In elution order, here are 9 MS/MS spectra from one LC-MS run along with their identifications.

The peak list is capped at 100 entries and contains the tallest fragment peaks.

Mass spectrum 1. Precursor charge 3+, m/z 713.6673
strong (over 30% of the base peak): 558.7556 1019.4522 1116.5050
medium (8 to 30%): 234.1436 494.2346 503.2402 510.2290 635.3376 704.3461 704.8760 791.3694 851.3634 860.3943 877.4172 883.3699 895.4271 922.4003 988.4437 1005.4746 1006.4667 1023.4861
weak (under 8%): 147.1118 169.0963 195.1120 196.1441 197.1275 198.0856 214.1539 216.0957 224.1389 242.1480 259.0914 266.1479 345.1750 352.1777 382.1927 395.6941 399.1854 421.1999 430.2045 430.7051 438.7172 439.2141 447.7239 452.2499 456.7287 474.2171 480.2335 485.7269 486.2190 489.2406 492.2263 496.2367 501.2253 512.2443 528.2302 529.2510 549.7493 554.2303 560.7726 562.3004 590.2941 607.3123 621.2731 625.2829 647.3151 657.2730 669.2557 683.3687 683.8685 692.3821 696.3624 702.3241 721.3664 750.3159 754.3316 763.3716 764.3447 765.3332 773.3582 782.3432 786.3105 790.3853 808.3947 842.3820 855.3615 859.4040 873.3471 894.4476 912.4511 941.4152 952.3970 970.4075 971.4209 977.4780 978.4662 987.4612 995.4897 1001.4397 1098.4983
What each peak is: y1 +K 147.1118, y2 +S 234.1436, y4 +EE 492.2263, y5 +E 621.2731, y6 +E 750.3159, y7 +T 851.3634, y8 +A 922.4003, y9 +P 1019.4522, y9²⁺ 510.2290, y10 +P 1116.5050, y10²⁺ 558.7556, b2 +QL 242.1480, b7 721.3664, b8 +S 808.3947, b9 +S 895.4271, b10 +Q 1023.4861, b10²⁺ 512.2443, b11²⁺ +P 560.7726, y3-H2O 345.1750, y4-H2O 474.2171, y9-H2O 1001.4397, y9-H2O²⁺ 501.2253, y10-H2O 1098.4983, y10-H2O²⁺ 549.7493, b2-H2O 224.1389, b4-H2O 452.2499, b5-NH3 590.2941, b6-NH3 647.3151, b7-H2O²⁺ 352.1777, b8-H2O 790.3853, b8-NH3 791.3694, b8-H2O²⁺ 395.6941, b9-H2O 877.4172, b9-H2O²⁺ 439.2141, b10-H2O 1005.4746, b10-NH3 1006.4667, b10-H2O²⁺ 503.2402, a2 214.1539, a10 995.4897, PA internal 169.0963, PP internal 195.1120, SQ-H2O internal 198.0856, SQ internal 216.0957, EE internal 259.0914, PPA internal 266.1479, PATE internal 399.1854, PPATE internal 496.2367, PATEE internal 528.2302, PPATEE internal 625.2829, PATEEE internal 657.2730
Ranking:
1) QLLDHGGSSQPPATEEEESK | very strong
Molecular formula: C88H139N25O37
Backbone bonds with an ion: 13 of 19

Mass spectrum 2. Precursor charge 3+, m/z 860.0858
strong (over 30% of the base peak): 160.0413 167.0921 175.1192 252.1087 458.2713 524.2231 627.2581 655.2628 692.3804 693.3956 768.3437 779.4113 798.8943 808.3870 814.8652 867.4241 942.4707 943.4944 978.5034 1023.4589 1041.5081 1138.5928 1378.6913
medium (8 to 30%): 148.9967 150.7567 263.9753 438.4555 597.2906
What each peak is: y1 +R 175.1192, y4 +PSV 458.2713, y6 +PH 692.3804, y7 +S 779.4113, y8 +Y 942.4707, y10 +PV 1138.5928, b3 +GGH 252.1087, b6 +NAS 524.2231, b7 +M 655.2628, b8 +I 768.3437, b9 +V 867.4241, b11-H2O 1023.4589
Ranking:
1) GGHNASMIVSSPSTNPVYSPHPSVR | strong
Molecular formula: C110H172N34O36S
Backbone bonds with an ion: 11 of 24

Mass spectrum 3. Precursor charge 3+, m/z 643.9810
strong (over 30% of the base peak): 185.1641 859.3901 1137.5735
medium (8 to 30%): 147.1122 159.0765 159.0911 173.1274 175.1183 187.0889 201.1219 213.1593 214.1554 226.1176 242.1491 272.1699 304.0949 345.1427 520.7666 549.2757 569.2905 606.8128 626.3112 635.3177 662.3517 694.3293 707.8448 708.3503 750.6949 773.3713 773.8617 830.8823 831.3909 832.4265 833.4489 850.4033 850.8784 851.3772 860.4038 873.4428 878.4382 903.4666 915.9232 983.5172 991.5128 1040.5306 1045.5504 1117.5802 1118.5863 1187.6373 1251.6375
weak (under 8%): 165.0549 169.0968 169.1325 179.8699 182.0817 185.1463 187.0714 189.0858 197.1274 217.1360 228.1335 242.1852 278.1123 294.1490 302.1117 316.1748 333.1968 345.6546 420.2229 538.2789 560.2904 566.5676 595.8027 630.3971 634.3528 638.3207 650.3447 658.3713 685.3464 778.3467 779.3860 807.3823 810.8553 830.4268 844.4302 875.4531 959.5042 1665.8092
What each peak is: y1 +K 147.1122, y2 +W 333.1968, y3 +S 420.2229, y7 832.4265, y8 +A 903.4666, y9 +H 1040.5306, y9²⁺ 520.7666, y10 +P 1137.5735, y10²⁺ 569.2905, y11 +N 1251.6375, y11²⁺ 626.3112, y12²⁺ +Y 707.8448, y13²⁺ +M 773.3713, y14²⁺ +D 830.8823, y15²⁺ +G 859.3901, y16²⁺ +I 915.9232, b2 +VI 213.1593, y10-H2O²⁺ 560.2904, y15-NH3²⁺ 850.8784, a2 185.1641, a3 242.1852, LN internal 228.1335, AGL internal 242.1491, YN internal 278.1123, GDM internal 304.0949, W immonium 159.0911, y12²⁺ M+1 708.3503, y14²⁺ M+1 831.3909, y15-NH3²⁺ M+1 851.3772
Ranking:
1) VIGDMYNPHAGLNQSWK | very strong
Molecular formula: C86H128N24O25S
Backbone bonds with an ion: 13 of 16

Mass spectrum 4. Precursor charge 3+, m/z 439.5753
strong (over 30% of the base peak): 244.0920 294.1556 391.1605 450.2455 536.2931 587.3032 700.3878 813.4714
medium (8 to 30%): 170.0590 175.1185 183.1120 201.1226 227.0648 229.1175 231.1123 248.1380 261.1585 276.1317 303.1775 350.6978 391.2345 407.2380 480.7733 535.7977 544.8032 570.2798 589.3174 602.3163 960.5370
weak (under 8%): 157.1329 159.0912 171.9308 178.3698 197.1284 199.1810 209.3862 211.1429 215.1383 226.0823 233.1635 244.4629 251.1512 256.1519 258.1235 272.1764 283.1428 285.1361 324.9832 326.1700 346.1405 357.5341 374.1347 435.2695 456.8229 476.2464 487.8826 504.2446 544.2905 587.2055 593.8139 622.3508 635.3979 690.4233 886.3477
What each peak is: y1 +R 175.1185, y2 +Q 303.1775, y3 +F 450.2455, y4 +H 587.3032, y4²⁺ 294.1556, y5 +I 700.3878, y5²⁺ 350.6978, y6 +L 813.4714, y6²⁺ 407.2380, y7 +F 960.5370, y7²⁺ 480.7733, y8²⁺ +Q 544.8032, y9²⁺ +D 602.3163, b2 +LD 229.1175, b4 +QF 504.2446, y4-NH3 570.2798, y8-NH3²⁺ 536.2931, a2 201.1226, a4 476.2464, FL-CO internal 233.1635, DQ internal 244.0920, QF-CO internal 248.1380, IH internal 251.1512, FL internal 261.1585, QF internal 276.1317, HF internal 285.1361, DQF internal 391.1605
Ranking:
1) LDQFLIHFQR | very strong
Molecular formula: C62H93N17O15
Backbone bonds with an ion: 9 of 9

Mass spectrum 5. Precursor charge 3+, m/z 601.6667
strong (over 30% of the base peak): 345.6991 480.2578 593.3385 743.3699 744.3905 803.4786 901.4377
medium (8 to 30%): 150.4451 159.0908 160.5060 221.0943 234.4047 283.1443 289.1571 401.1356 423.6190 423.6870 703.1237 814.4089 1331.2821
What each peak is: y6 743.3699, y7 +A 814.4089, y8 +S 901.4377, b4 480.2578, b5 +L 593.3385, b6²⁺ +P 345.6991, b7 +L 803.4786
Ranking:
1) LTHQLPLVSAYSQFAK | strong
Molecular formula: C84H131N21O23
Backbone bonds with an ion: 7 of 15
Protein: Carbon catabolite repressor protein 4 homolog 1 (CCR4-1, Q8W0Z9)
Protein positions: 495-510

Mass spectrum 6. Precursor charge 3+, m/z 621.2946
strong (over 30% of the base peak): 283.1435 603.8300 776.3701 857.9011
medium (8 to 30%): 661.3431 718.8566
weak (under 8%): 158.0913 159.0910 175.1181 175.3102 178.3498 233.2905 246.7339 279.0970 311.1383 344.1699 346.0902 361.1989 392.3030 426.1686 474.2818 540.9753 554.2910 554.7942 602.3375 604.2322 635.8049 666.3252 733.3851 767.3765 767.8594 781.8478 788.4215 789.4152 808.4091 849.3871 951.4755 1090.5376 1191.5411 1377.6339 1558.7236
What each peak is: y1 +R 175.1181, y2 +W 361.1989, y3 +L 474.2818, y4 +Q 602.3375, y5 +W 788.4215, y6 +Y 951.4755, y7²⁺ +R 554.2910, y8²⁺ +V 603.8300, y9²⁺ +D 661.3431, y10²⁺ +D 718.8566, y11²⁺ +D 776.3701, y12²⁺ +Y 857.9011, b2 +FY 311.1383, b3 +D 426.1686, y1-NH3 158.0913, y2-NH3 344.1699, y11-NH3²⁺ 767.8594, y12-NH3²⁺ 849.3871, a2 283.1435, YD internal 279.0970, DDD internal 346.0902, W immonium 159.0910
Ranking:
1) FYDDDVRYWQLWR | very strong
Molecular formula: C89H116N22O23
Backbone bonds with an ion: 12 of 12

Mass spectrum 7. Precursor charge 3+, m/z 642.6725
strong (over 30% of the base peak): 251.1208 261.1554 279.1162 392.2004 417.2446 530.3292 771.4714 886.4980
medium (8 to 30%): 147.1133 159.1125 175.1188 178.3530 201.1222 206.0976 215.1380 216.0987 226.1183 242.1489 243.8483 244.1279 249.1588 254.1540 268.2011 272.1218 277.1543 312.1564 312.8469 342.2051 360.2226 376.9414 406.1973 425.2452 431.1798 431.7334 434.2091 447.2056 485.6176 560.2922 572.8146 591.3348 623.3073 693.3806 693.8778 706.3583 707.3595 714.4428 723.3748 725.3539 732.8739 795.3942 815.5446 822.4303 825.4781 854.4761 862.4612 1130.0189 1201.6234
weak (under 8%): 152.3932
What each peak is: y1 +K 147.1133, y2 +N 261.1554, y3 +V 360.2226, y4 +G 417.2446, y5 +L 530.3292, y7 +AL 714.4428, y8 +G 771.4714, y9 +D 886.4980, b2 +MF 279.1162, b3 +L 392.2004, y2-NH3 244.1279, b6-H2O 707.3595, a2 251.1208, GAL internal 242.1489, SDLD internal 431.1798
Ranking:
1) MFLFSVSDLDGALLGVNK | very strong
Molecular formula: C88H140N20O26S
Backbone bonds with an ion: 10 of 17

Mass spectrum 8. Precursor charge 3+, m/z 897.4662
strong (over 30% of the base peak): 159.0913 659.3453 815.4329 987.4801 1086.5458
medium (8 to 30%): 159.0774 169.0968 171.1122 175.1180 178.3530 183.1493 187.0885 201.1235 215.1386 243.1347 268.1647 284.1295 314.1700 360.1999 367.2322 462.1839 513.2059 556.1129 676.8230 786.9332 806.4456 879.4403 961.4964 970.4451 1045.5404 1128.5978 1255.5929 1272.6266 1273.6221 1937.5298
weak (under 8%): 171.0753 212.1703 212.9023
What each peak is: y1 +R 175.1180, y3 +QG 360.1999, y6 +GLE 659.3453, y8 +GV 815.4329, y10 +GD 987.4801, y11 +V 1086.5458, y12 +W 1272.6266, b2 +IE 243.1347, b3 +A 314.1700, y10-NH3 970.4451, y12-NH3 1255.5929, a2 215.1386, GL internal 171.1122, W immonium 159.0913, y12 M+1 1273.6221
Ranking:
1) IEAIADTPSFLFLWVGDGVGLEQGR | strong
Molecular formula: C124H188N30O37
Backbone bonds with an ion: 9 of 24

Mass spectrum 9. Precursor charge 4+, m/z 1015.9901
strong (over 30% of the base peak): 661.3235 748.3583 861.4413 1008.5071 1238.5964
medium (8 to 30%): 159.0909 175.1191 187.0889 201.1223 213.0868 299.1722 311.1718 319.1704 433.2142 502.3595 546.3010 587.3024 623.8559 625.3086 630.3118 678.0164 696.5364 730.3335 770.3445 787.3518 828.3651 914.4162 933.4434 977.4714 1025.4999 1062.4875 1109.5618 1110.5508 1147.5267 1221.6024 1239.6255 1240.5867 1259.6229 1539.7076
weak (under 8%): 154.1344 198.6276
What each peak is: y1 +R 175.1191, y3 +SG 319.1704, y4 +N 433.2142, y5 +I 546.3010, y6 +D 661.3235, y7 +S 748.3583, y8 +I 861.4413, y9 +F 1008.5071, y10 +T 1109.5618, y11 +E 1238.5964, y14 +DSV 1539.7076, y33⁴⁺ 933.4434, b7 787.3518, b9 +FQ 1062.4875, y7-H2O 730.3335, b7-NH3 770.3445, SL internal 201.1223
Ranking:
1) ENSLNQTFQTLQSEC[+57.0215]QVSLNTVDSVETFISDINSGR | strong
Molecular formula: C169H270N48O66S
Backbone bonds with an ion: 14 of 35

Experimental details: Organism of origin: Arabidopsis thaliana. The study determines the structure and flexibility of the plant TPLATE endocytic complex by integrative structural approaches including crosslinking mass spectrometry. Purified TPLATE complex crosslinked with DSSO in solution, reduced, alkylated, Trypsin/LysC digested; nanoLC on 50 cm μPAC C18 column, Orbitrap Fusion Lumos data-dependent acquisition with stepped HCD. Proteolysis was carried out with trypsin.